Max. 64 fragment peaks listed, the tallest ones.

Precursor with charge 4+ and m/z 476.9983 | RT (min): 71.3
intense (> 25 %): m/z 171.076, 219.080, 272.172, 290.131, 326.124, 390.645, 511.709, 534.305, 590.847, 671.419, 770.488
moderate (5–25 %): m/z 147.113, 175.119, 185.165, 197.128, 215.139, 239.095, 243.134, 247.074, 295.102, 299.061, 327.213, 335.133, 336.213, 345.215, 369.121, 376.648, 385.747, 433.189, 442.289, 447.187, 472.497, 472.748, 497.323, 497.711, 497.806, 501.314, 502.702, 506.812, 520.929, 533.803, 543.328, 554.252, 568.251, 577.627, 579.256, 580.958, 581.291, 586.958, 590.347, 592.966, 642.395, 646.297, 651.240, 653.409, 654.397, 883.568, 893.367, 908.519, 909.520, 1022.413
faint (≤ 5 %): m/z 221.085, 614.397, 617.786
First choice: GAVNVGDELEIVGIRPTK with a calcium ion in place of two protons (+37.947 Da); the site is not settled (0.90)
Species: Paracoccus denitrificans
Fragment matches: y1+ = 147.113; y3+ = 345.215; y4+ = 501.314; y5+ = 614.397; y6+ = 671.419; y6++ = 336.213; y7+ = 770.488; y7++ = 385.747; y8+ = 883.568; y8++ = 442.289; y9++ = 506.812; b7+ = 651.240; b9+ = 893.367; b10+ = 1022.413; y6-H2O+ = 653.409; y6-NH3+ = 654.397; y9-H2O++ = 497.806; p-H2O++++ = 472.497; internal GIR = 327.213; p-H2O++++ iso1 = 472.748

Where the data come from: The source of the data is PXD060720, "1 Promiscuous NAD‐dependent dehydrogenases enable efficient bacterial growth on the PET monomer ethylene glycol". organism=Paracoccus denitrificans SD1. Sample details: material: cells. The enzyme used for digestion was trypsin. Run on Orbitrap Exploris 480, fragmented with HCD.